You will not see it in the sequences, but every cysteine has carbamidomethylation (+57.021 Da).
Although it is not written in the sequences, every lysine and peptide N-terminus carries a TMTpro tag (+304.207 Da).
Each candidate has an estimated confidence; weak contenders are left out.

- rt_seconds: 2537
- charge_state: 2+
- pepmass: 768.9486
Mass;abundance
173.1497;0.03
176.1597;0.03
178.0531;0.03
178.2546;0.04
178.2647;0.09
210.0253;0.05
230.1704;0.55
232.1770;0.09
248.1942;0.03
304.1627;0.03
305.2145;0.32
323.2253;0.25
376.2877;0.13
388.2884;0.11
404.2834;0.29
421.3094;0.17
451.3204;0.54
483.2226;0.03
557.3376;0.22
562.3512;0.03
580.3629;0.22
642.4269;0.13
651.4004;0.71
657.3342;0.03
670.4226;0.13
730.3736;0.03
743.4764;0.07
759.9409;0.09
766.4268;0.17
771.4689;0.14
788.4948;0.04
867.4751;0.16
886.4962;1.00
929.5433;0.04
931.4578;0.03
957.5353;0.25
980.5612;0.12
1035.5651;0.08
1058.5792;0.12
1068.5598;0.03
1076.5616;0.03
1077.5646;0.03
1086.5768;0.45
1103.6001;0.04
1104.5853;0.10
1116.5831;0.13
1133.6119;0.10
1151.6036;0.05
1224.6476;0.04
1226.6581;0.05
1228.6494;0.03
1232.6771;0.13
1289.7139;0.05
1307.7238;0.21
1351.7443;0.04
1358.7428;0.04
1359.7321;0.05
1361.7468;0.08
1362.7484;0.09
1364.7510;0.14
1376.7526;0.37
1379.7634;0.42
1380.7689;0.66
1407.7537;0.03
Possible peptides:
  VH[Oxidation]LTDAEK, probability 0.90
Mods: oxidation on H2 | Formula: C55[13C]14H115N13[15N]4O21 | Error: +1.4 ppm | Intensity explained: 56% | Bonds covered: 7 of 7 | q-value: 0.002 | Residues whose order the peaks leave open: none
Interpreted peaks:
ion	m/z
cleaved tag	305.2145
a1	376.2877
b1	404.2834
y1	451.3204
int(H[Oxidation]LTD)	483.2226
b2	557.3376
y2-H2O	562.3512
y2	580.3629
a3	642.4269
y3	651.4004
b3	670.4226
a4	743.4764
parent-H2O++	759.9409
y4	766.4268
b4	771.4689
y5	867.4751
b5	886.4962
a6	929.5433
b6	957.5353
y6	980.5612
a7	1058.5792
b7-H2O	1068.5598
b7	1086.5768
y7-NH3	1116.5831
y7	1133.6119

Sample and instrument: Sample origin: Mus musculus. Enzyme used for proteolysis: trypsin. Run on Orbitrap Fusion Lumos, fragmented with HCD.